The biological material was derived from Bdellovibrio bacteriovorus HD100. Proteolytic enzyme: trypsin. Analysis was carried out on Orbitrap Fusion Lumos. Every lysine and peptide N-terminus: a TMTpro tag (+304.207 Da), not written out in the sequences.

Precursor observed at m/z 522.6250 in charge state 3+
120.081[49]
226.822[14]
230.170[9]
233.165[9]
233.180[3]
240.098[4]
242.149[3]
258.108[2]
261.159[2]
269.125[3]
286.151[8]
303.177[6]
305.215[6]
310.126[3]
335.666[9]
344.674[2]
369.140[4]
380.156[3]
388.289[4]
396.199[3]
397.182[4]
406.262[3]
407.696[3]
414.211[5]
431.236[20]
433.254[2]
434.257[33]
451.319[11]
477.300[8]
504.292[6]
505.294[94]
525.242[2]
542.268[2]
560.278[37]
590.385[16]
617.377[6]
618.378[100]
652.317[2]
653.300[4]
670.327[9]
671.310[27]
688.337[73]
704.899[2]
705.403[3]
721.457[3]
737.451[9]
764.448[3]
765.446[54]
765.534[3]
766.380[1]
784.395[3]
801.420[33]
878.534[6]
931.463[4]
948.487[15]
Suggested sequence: EAIFIQEQQR (confidence 0.99)
Modifications: only the fixed ones
Calculated monoisotopic mass: 1564.8534 Da
Precursor error: -0.1 ppm
Matched intensity: 87%
Protein's organism: Bdellovibrio bacteriovorus
Peak annotations:
- 120.081: Imm-F
- 233.165: internal IF-CO
- 240.098: internal QE-H2O
- 242.149: internal IQ
- 258.108: internal QE
- 261.159: internal IF
- 286.151: y(2)-NH3
- 303.177: y(2)
- 305.215: intact tag
- 335.666: y(5)-H2O^2
- 344.674: y(5)^2
- 406.262: a(1)
- 414.211: y(3)-NH3
- 431.236: y(3)
- 434.257: b(1)
- 477.300: a(2)
- 505.294: b(2)
- 542.268: y(4)-H2O
- 560.278: y(4)
- 590.385: a(3)
- 618.378: b(3)
- 670.327: y(5)-H2O
- 671.310: y(5)-NH3
- 688.337: y(5)
- 737.451: a(4)
- 765.446: b(4)
- 784.395: y(6)-NH3
- 801.420: y(6)
- 878.534: b(5)
- 931.463: y(7)-NH3
- 948.487: y(7)